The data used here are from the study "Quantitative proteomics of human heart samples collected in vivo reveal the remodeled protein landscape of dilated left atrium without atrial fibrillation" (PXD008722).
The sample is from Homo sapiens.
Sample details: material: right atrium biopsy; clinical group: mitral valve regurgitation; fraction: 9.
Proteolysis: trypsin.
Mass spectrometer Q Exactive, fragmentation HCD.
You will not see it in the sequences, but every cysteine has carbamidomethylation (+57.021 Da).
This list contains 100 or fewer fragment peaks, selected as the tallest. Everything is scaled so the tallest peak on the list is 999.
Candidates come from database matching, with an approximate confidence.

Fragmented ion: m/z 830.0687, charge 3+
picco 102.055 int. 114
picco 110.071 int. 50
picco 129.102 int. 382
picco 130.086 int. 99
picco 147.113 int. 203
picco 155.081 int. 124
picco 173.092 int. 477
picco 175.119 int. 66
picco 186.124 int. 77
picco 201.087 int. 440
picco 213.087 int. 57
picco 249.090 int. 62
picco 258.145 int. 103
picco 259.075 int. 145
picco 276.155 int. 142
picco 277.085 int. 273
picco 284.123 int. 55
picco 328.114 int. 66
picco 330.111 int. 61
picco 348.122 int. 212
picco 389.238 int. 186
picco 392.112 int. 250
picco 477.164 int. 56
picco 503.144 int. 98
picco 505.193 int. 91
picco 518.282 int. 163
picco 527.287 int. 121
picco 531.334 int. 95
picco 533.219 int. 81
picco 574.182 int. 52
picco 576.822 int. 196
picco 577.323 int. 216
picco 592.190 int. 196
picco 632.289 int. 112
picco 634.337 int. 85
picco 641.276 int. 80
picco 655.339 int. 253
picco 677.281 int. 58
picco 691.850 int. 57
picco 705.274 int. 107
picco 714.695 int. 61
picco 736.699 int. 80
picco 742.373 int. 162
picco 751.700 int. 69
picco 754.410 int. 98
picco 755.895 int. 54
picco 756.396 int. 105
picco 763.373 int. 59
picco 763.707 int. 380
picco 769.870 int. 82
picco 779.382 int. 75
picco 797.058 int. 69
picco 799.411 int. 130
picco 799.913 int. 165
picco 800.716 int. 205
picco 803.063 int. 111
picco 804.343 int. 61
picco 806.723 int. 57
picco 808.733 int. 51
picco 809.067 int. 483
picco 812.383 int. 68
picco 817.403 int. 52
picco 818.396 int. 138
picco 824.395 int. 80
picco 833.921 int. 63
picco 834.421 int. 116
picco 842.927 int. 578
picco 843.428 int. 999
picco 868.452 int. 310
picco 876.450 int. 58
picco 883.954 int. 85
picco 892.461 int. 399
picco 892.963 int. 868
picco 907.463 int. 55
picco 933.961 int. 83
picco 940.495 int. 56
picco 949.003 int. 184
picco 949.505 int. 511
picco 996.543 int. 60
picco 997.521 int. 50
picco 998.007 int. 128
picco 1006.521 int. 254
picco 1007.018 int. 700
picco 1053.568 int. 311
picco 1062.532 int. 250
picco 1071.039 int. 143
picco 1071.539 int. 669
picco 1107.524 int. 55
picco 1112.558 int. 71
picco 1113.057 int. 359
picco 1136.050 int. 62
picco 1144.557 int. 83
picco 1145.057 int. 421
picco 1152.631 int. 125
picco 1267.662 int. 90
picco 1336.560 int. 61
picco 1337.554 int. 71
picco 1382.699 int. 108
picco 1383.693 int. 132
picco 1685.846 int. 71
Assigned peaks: 843.43 y15^2 13C | 842.93 y15^2 | 173.09 a2 | 201.09 b2 | 892.46 y16^2 | 129.10 y1-H2O | 1053.57 y9 | 868.45 y7 | 277.09 internal-EM[+15.9949] | 1006.52 y18^2 | 655.34 y5 | 392.11 internal-M[+15.9949]ED | 1062.53 y19-NH3^2 | 577.32 y10^2 13C | 348.12 b3 | 147.11 y1 | 576.82 y10^2 | 592.19 b5 | 389.24 y3 | 949.00 y17^2 | 799.91 y14^2 13C | 518.28 y4 | 259.08 internal-EM[+15.9949]-H2O | 1071.04 y19^2 | 276.16 y2 | 1383.69 y12 13C | 799.41 y14^2 | 998.01 y18-NH3^2 | 1152.63 y10 | 527.29 y9^2 | 834.42 y15-NH3^2 | 102.06 immonium E | 1382.70 y12 | 705.27 b6 | 258.15 y2-H2O | 130.09 y1-NH3 | 754.41 y6 | 505.19 internal-M[+15.9949]EDL | 1267.66 y11 | 883.95 y16-NH3^2 | 634.34 y11^2 | 1144.56 y20^2 | 824.40 precursor-NH3^3 | 641.28 b6-CH4SO | 186.12 internal-GK | 1337.55 b12 13C | 1112.56 y20-CH4SO^2 | 833.92 y15-H2O^2 | 1136.05 y20-NH3^2 | 249.09 internal-EM[+15.9949]-CO | 330.11 b3-H2O | 1336.56 b12 | 804.34 b7 | 996.54 y8 | 763.37 y20^3 | 677.28 a6 | 691.85 y12^2 | 477.16 b4 | 940.50 y17-NH3^2 | 284.12 b3-CH4SO | 755.90 y13^2 | 574.18 b5-H2O | 808.73 precursor-CH4SO^3 | 997.52 y18-H2O^2 | 110.07 immonium H
Proposed peptides: {"AEM[+15.9949]EDLVSSKDDVGKNVHELEK": "near certain"}
Modifications: oxidation on M3 | Elemental formula: C103H170N28O41S | Theoretical neutral mass: 2487.1799 Da | Error: +1.8 ppm | Bond coverage: 20 of 21 | Organism: Homo sapiens | Precursor neutral mass: 2487.184 Da